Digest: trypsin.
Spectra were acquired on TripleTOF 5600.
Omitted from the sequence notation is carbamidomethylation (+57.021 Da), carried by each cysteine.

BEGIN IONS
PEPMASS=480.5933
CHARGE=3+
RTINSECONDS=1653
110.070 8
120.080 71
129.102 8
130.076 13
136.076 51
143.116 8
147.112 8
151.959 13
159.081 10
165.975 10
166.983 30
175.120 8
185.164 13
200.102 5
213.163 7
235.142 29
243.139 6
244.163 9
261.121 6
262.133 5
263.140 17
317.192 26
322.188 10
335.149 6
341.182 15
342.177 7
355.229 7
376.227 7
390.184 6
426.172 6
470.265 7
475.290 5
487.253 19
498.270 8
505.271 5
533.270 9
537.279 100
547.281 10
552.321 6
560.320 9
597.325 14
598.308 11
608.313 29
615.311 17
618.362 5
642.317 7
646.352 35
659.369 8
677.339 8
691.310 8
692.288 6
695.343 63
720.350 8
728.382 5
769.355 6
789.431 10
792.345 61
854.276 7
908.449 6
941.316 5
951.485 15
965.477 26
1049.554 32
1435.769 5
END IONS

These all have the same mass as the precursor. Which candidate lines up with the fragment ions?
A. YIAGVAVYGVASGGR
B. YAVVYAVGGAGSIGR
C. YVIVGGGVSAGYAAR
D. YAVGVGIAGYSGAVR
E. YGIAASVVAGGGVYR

C = YVIVGGGVSAGYAAR.

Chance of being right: 0.99
Peaks accounted for: 136.076: imm(Y), 175.120: y1, 235.142: a2, 263.140: b2, 317.192: y3, 376.227: b3, 475.290: b4, 537.279: y5, 608.313: y6, 618.362: a7, 646.352: b7, 677.339: y7-H2O, 695.343: y7, 908.449: y10, 965.477: y11